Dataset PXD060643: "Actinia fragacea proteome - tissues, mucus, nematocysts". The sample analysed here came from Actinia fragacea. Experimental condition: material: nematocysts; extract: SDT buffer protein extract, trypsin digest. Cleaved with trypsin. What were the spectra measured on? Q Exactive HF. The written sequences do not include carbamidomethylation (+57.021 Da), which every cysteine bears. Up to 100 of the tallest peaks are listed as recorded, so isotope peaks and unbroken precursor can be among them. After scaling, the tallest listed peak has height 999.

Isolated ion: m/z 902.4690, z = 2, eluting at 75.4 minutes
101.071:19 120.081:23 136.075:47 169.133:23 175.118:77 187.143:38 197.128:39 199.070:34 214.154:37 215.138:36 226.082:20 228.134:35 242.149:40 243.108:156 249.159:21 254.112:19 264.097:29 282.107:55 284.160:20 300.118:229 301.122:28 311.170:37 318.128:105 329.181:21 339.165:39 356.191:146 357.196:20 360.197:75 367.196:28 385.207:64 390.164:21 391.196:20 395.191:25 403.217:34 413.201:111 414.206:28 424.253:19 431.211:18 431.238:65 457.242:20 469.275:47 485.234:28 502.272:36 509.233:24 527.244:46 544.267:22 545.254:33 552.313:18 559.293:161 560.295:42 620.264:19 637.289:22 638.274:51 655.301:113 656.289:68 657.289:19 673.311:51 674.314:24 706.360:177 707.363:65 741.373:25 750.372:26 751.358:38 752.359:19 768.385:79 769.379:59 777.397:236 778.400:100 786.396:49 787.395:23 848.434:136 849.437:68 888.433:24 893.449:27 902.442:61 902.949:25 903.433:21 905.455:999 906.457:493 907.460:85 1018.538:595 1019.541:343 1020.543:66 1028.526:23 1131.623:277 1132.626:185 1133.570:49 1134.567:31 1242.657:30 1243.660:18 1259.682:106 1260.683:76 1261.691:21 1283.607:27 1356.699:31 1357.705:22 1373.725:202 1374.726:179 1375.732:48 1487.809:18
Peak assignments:
mz,ion
175.118,y1
360.197,y3
431.238,y4
502.272,y5
559.293,y6
706.360,y7
777.397,y8
848.434,y9
905.455,y10
1018.538,y11
1131.623,y12
1259.682,y13
318.128,b3
431.211,b4
545.254,b5
673.311,b6
786.396,b7
888.433,y10-NH3
1242.657,y13-NH3
199.070,b2-H2O
300.118,b3-H2O
413.201,b4-H2O
527.244,b5-H2O
655.301,b6-H2O
656.289,b6-NH3
768.385,b7-H2O
403.217,a4
187.143,int TI-CO
197.128,int TI-H2O
214.154,int QL-CO
215.138,int TI
228.134,int IN
242.149,int QL
243.108,int NQ
311.170,int TIN-H2O
329.181,int TIN
356.191,int INQ
457.242,int TINQ
469.275,int INQL
101.071,imm Q
120.081,imm F
301.122,b3-H2O isotope
357.196,int INQ isotope
414.206,b4-H2O isotope
560.295,y6 isotope
657.289,b6-NH3 isotope
674.314,b6 isotope
707.363,y7 isotope
778.400,y8 isotope
787.395,b7 isotope
849.437,y9 isotope
906.457,y10 isotope
907.460,y10 2nd isotope
1019.541,y11 isotope
1020.543,y11 2nd isotope
1132.626,y12 isotope
1243.660,y13-NH3 isotope
1260.683,y13 isotope
1261.691,y13 2nd isotope
Proposed peptides:
1. ESTINQLIGAAFGAAGQR [high]
Calculated monoisotopic mass: 1802.9275 Da
Explained intensity: 80%
Backbone bonds with an ion: 14 of 17